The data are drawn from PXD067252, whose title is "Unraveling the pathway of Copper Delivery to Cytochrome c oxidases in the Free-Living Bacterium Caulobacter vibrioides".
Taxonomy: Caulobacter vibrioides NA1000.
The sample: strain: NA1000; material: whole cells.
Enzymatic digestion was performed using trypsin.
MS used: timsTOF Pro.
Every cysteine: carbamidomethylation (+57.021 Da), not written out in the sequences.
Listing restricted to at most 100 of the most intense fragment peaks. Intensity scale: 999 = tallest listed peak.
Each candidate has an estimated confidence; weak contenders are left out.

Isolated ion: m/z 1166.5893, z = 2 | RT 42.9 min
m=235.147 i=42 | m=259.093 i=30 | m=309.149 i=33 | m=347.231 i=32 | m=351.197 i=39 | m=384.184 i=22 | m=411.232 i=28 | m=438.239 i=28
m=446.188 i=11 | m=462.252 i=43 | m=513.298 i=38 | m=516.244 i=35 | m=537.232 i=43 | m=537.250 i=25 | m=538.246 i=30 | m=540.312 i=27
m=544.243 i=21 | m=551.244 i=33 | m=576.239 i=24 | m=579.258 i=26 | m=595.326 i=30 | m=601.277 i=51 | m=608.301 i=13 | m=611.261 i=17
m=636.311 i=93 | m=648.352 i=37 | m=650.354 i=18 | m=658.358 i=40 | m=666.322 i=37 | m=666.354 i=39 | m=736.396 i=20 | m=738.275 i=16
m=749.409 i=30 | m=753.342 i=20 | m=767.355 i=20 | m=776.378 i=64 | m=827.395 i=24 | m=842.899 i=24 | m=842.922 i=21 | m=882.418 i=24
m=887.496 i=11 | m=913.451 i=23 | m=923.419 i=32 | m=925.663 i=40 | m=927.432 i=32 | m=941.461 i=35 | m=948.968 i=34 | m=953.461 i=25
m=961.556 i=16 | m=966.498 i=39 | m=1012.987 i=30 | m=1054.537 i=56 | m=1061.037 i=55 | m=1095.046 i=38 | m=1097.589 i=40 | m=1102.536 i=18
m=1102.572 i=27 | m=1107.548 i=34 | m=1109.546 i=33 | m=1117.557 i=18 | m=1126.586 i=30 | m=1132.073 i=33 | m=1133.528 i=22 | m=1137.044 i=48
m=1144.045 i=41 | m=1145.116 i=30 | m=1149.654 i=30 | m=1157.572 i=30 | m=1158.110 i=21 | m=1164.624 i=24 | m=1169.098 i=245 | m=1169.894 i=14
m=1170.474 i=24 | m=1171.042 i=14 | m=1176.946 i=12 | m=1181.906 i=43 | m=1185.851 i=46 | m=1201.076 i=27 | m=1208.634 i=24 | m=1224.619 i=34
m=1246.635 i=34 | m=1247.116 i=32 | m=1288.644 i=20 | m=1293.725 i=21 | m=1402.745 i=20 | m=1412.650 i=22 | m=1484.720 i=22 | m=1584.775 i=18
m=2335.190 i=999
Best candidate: AQAEHVGTEFVSDIVTSVDLSK
Reliability: very likely
Theoretical neutral mass: 2331.1594 Da | Cleavages seen: 9 of 21 | Source protein: Thioredoxin reductase (CCNA_02964, A0A0H3CAF0) | Species: Caulobacter vibrioides | Observed mass: 2331.164 Da | Residues the ladder does not order: A1-H5, G7-E9, F10-D13, S17-V18, L20-K22
Peak annotations: y3 at 347.23, y4 at 462.25, y6 at 648.35, y7 at 749.41, y9 at 961.56, b5 at 537.25, b6 at 636.31, b9 at 923.42, b14 at 1484.72, b16^2+ at 842.92, b8-18 at 776.38, b18-17^2+ at 927.43, precursor-18^2+ at 1157.57